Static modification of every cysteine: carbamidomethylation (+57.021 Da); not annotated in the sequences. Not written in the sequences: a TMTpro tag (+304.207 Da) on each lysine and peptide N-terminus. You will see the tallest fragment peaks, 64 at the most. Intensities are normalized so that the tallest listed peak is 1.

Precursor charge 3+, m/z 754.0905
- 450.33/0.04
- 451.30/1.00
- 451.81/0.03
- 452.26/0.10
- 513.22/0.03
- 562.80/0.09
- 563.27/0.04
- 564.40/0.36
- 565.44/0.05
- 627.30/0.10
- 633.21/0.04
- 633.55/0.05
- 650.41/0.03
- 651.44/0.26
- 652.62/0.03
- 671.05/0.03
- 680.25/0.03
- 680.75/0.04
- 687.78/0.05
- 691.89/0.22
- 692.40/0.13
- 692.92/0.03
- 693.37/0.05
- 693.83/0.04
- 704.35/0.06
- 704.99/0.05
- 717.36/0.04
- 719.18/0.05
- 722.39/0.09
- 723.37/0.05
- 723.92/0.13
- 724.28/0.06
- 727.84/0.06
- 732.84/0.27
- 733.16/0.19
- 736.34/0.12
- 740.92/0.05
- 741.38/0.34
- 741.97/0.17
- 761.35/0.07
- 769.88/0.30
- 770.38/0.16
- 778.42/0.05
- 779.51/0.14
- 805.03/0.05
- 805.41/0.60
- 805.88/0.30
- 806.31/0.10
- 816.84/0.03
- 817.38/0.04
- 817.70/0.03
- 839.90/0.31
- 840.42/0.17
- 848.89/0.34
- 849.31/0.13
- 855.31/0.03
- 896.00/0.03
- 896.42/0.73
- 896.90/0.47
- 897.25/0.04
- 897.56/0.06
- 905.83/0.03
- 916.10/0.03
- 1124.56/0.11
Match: TVYELDVEEVGASLK
Match probability: 99%
Chemical formula: C89[13C]14H168N18[15N]4O33
Calculated mass: 2259.2495 Da
Precursor error: +0.1 ppm
Intensity explained: 57%
Bond coverage: 8 of 14
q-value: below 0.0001
Source protein: Single-stranded DNA-binding protein (KY5_4036c, A0A291QC54)
Species: Streptomyces formicae
Precursor neutral mass: 2259.250 Da
Identified fragments: {"451.30": "y1", "562.80": "b7 2+", "564.40": "y2", "565.44": "y2 isotope", "627.30": "b8 2+", "650.41": "b3-H2O", "651.44": "y3", "652.62": "y3 isotope", "691.89": "b9 2+", "722.39": "y4", "741.38": "b10 2+", "769.88": "b11 2+", "779.51": "y5", "805.41": "b12 2+", "839.90": "b13-H2O 2+", "848.89": "b13 2+", "896.42": "b14-H2O 2+", "1124.56": "b7"}

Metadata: The sample under study is from Streptomyces formicae. Sample details: material: whole-cell biomass; medium: SFM agar; time: 5 days growth. The digesting enzyme was trypsin. For these measurements the instrument was Orbitrap Eclipse and fragmentation was done by CID. Fragment masses are of low resolution, good to about 0.5 m/z.